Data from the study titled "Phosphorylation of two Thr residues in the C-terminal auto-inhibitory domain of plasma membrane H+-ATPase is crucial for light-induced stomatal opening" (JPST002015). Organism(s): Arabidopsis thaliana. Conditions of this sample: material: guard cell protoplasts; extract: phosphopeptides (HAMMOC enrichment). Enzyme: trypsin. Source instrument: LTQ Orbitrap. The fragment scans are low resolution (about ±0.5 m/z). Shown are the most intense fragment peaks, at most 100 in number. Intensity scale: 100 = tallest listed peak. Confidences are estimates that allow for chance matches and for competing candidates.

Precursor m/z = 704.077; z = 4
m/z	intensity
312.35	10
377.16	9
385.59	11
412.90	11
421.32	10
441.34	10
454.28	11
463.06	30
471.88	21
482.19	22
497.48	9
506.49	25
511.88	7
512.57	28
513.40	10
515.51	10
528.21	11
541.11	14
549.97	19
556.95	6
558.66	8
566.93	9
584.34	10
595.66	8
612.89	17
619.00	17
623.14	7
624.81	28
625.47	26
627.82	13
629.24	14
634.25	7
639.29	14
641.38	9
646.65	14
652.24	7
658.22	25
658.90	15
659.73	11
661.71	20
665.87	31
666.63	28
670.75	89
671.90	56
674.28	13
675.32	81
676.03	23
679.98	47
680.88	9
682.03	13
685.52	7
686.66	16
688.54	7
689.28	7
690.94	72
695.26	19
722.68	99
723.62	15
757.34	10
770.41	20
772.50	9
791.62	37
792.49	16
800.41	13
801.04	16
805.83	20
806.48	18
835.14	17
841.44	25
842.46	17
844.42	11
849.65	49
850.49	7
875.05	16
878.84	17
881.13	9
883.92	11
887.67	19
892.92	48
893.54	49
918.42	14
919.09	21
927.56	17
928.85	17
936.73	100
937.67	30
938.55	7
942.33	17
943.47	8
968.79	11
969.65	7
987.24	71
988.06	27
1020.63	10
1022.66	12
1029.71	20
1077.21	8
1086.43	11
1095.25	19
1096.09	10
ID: IRDQQEATSSSS[+79.9663]PPHEASSLLAEHR (90%)
Molecular formula: C112H182N37O46P
Explained intensity: 30%
Cleavages seen: 12 of 24
Observed mass: 2812.279 Da
Order not shown by the fragments: I1-Q5, S11-S12, P14-H15, E16-L20, L21-A22, H24-R25
Explained peaks:
mz,ion
312.35,y(2)
441.34,y(3)
515.51,b(9)^2+
556.95,y(10)^2+
625.47,y(5)
641.38,b(5)
674.28,y(12)^2+
679.98,parent-H3PO4^4+
685.52,b(13)-H3PO4^2+
722.68,y(13)^2+
770.41,b(6)
841.44,b(7)
842.46,b(7) isotope
849.65,y(15)^2+
892.92,y(16)^2+
936.73,y(17)^2+
987.24,y(18)^2+
1022.66,y(19)^2+
1029.71,b(9) or b(19)-H2O^2+
1095.25,b(20)^2+